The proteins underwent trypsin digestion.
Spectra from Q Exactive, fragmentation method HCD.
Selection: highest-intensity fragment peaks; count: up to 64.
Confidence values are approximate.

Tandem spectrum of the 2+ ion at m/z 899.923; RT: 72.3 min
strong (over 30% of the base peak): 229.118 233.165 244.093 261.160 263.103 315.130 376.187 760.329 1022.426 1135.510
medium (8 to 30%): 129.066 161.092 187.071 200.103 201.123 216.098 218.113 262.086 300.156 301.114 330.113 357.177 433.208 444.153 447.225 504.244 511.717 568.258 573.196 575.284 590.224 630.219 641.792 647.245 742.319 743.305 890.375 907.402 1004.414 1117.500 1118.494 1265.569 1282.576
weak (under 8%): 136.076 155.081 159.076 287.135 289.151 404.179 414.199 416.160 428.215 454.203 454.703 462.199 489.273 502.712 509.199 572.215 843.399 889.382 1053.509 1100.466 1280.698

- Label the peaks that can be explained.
  y2 161.09
y3 218.11
y4 289.15
y5 404.18
b2 200.10
b5 590.22
b6 647.25
b7 760.33
b8 907.40
b9 1022.43
b10 1135.51
b11 1282.58
b3-NH3 330.11
b4-NH3 444.15
b5-H2O 572.22
b5-NH3 573.20
b6-NH3 630.22
b7-H2O 742.32
b7-NH3 743.31
b8-CH4SO 843.40
b8-H2O 889.38
b8-NH3 890.38
b9-H2O 1004.41
b10-H2O 1117.50
int AG 129.07
int EG-CO 159.08
int EG 187.07
int DI-CO 201.12
int NE-CO 216.10
int DI 229.12
int LF-CO 233.17
int NE 244.09
int LF 261.16
int M[+15.9949]N 262.09
int FD 263.10
int EGL 300.16
int NEG 301.11
int DAGA 315.13
int IDAG 357.18
int LFD 376.19
int NEGL 414.20
int GLFD 433.21
int EGLF 447.23
int LFDI 489.27

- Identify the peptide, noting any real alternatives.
  QAM[+15.9949]NEGLFDIFIDAGAA
Conf.: very high, 99%

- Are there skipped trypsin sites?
  No site was missed.